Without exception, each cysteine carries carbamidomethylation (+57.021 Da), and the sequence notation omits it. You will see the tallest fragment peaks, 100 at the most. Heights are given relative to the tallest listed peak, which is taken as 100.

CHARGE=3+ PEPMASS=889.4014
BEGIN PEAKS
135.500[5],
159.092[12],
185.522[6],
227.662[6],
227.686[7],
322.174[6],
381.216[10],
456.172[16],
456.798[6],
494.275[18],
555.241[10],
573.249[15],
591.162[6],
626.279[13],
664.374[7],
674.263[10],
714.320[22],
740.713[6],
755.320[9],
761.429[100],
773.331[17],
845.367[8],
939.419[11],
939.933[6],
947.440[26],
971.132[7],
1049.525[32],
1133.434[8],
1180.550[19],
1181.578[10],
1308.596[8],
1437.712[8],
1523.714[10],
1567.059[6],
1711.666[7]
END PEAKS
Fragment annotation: 494.275 y4, 664.374 y6, 761.429 y7, 381.216 y7++, 1049.525 y9, 1180.550 y10, 1308.596 y11, 1523.714 y13, 947.440 y16++, 573.249 b6, 773.331 b8, 456.172 b5-H2O, 555.241 b6-H2O, 626.279 b7-H2O, 755.320 b8-H2O, 939.419 b10-H2O, 714.320 int. PSWSQQ, 159.092 imm(W)
Best match: EASADVAEPSWSQQMCQPGLTFAR
Confidence: probable, 90%
Alternatives: none found
Elemental formula: C113H172N32O39S2
Monoisotopic mass: 2665.1901 Da
Precursor error: -2.9 ppm
Bonds covered: 9 of 23
Protein's organism: Homo sapiens
Measured neutral mass: 2665.182 Da

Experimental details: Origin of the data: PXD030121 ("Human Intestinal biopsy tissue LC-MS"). The biological source of the sample is Homo sapiens. Recorded for this sample: material: colon biopsy tissue; clinical group: severe ulcerative colitis; treatment: none (no infliximab history). The protein sample was treated with trypsin for digestion. Spectra from Orbitrap Exploris 480, fragmentation method HCD.